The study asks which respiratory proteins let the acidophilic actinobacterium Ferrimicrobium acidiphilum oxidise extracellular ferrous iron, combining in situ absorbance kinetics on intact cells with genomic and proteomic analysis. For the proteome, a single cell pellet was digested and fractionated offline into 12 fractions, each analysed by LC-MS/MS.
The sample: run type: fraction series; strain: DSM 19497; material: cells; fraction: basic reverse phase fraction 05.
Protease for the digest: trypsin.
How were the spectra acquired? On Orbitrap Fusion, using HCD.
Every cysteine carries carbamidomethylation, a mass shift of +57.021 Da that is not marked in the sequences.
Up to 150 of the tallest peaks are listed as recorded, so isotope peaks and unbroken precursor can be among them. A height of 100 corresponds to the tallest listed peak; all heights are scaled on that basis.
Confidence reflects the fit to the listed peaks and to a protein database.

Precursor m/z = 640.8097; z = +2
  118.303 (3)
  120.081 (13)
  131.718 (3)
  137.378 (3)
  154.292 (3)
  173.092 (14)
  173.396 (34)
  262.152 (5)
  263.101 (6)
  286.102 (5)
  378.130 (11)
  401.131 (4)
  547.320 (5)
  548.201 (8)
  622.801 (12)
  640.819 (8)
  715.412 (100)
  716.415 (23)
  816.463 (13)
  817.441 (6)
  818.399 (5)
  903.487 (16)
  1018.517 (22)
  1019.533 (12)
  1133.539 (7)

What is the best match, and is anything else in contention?
#1 FDDSTPATAISR (99%)

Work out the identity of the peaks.
120.081,immonium F
173.092,int AT
262.152,y2+
263.101,b2+
378.130,b3+
547.320,y5+
548.201,b5-H2O+
715.412,y7+
716.415,y7+ iso1
816.463,y8+
903.487,y9+
1018.517,y10+
1133.539,y11+

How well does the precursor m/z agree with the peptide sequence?
That is an error of +0.3 ppm, since the calculated m/z is 640.8095.

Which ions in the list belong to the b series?
b2 and b3.

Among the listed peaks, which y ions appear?
y2, y5, y7, y8, y9, y10 and y11.